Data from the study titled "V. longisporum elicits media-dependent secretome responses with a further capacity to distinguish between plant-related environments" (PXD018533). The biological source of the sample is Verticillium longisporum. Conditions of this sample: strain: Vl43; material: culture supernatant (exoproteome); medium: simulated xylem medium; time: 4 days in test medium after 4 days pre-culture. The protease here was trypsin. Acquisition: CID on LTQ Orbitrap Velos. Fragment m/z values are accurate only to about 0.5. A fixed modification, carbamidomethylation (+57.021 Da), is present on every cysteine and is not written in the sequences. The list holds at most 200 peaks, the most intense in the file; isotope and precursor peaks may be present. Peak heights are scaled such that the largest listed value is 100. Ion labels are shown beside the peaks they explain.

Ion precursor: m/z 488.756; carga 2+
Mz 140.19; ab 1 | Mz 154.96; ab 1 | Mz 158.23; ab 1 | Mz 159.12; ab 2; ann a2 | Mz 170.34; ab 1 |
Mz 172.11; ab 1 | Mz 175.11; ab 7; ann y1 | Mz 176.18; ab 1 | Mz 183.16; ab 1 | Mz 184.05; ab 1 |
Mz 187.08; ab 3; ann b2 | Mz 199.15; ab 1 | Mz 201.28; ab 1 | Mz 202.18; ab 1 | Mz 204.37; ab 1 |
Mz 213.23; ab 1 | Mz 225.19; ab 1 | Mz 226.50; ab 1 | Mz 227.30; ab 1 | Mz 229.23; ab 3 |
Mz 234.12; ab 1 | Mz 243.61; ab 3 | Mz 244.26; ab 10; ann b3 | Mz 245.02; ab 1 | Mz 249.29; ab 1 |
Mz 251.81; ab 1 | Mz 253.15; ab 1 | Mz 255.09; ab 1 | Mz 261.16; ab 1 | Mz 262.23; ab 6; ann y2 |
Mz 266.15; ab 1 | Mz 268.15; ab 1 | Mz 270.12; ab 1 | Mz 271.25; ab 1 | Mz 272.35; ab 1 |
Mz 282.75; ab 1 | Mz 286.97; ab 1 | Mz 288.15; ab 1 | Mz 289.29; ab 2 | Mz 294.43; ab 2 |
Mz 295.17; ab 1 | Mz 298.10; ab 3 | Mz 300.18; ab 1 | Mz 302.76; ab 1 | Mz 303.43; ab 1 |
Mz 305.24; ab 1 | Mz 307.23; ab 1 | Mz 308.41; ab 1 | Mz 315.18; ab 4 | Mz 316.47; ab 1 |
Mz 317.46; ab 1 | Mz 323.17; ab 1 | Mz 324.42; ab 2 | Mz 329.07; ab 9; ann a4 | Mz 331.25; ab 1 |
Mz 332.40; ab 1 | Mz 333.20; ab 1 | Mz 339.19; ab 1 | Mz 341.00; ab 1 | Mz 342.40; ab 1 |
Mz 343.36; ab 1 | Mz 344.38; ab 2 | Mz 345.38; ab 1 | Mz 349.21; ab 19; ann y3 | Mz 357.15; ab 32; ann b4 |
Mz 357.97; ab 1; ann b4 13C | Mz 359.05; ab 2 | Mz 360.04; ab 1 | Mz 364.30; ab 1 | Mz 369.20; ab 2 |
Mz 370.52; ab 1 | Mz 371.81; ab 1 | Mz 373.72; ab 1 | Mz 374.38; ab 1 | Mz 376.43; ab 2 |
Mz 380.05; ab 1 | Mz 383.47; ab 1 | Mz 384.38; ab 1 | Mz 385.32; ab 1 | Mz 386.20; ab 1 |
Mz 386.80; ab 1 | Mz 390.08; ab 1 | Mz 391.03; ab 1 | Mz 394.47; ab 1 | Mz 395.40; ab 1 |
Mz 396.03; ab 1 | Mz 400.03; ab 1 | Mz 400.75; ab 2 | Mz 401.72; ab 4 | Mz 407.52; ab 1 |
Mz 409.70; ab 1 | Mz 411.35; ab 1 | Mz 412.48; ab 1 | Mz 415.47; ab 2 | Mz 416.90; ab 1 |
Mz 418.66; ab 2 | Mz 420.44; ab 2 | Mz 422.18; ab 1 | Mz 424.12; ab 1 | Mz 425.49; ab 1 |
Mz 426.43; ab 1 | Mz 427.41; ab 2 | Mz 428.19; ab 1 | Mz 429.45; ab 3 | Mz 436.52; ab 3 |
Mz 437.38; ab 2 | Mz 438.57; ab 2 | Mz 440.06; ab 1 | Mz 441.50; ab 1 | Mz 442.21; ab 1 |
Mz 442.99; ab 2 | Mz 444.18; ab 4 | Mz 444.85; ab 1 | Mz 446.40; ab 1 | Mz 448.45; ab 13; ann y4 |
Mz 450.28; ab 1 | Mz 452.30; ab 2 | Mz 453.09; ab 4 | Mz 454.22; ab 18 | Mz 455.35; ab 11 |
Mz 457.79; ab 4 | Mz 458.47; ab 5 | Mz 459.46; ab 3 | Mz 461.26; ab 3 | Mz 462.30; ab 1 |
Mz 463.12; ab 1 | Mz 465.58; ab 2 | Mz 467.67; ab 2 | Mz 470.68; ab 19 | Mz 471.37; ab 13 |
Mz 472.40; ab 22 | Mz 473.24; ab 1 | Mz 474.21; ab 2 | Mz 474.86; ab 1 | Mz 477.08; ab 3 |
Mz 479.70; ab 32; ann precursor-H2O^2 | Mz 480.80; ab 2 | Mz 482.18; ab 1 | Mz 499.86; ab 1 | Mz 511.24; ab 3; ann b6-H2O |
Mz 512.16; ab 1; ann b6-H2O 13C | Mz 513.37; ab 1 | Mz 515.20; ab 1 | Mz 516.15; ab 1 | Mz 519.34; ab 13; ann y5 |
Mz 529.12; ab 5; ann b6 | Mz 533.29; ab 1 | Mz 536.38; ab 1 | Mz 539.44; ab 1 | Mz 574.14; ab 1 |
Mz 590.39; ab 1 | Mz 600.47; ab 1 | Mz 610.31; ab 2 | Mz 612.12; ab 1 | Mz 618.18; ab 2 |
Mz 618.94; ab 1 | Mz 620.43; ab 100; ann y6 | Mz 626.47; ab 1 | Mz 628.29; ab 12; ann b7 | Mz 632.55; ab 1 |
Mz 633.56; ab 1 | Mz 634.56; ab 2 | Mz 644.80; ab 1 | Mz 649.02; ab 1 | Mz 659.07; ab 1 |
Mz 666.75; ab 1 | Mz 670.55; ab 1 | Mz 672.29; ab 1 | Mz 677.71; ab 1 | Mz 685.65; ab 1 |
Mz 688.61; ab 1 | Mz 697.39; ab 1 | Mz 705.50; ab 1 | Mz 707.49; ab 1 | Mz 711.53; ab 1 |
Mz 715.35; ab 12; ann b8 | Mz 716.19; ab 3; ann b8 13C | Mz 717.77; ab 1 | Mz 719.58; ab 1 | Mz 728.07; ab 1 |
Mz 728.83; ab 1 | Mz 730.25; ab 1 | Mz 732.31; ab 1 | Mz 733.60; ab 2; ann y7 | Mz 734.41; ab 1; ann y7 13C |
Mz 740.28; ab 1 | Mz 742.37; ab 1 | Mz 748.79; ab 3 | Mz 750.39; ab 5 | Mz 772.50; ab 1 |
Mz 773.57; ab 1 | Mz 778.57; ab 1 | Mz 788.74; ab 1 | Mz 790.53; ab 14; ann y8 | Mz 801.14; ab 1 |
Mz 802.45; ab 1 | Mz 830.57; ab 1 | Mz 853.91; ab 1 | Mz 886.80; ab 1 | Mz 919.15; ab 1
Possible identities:
1. DAGITAVSSR (99%)
Chemical formula: C39H69N13O16
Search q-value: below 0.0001